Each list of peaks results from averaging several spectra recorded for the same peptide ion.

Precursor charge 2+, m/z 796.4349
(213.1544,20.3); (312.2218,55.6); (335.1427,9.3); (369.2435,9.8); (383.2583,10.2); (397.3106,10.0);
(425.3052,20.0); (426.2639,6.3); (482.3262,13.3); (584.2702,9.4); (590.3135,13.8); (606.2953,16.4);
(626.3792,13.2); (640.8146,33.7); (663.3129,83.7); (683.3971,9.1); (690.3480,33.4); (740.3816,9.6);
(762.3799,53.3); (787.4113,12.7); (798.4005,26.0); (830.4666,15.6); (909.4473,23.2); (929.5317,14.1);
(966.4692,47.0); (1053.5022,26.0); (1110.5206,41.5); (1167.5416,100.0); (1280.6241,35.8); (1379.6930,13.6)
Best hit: IVVLGGSGFVGSAIC[Carbamidomethyl]R (confidence 99%)
Formula: C70H118N20O20S | Intensity explained: 92% | Backbone bonds with an ion: 11 of 15
Explained peaks: {"y12": 1167.5416, "y6": 663.3129, "b3": 312.2218, "y7": 762.3799, "y9": 966.4692, "y11": 1110.5206, "y13": 1280.6241, "y13++": 640.8146, "y14++": 690.3480, "y10": 1053.5022, "y8": 909.4473, "b2": 213.1544, "b4": 425.3052, "y5": 606.2953, "b9": 830.4666, "b10": 929.5317, "y14": 1379.6930, "b5": 482.3262, "b7": 626.3792, "precursor-H2O++": 787.4113, "a4": 397.3106, "internal VVLG": 369.2435, "y12++": 584.2702, "y2": 335.1427, "b8": 683.3971}

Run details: Sample from Zea mays. Fragmentation = CID.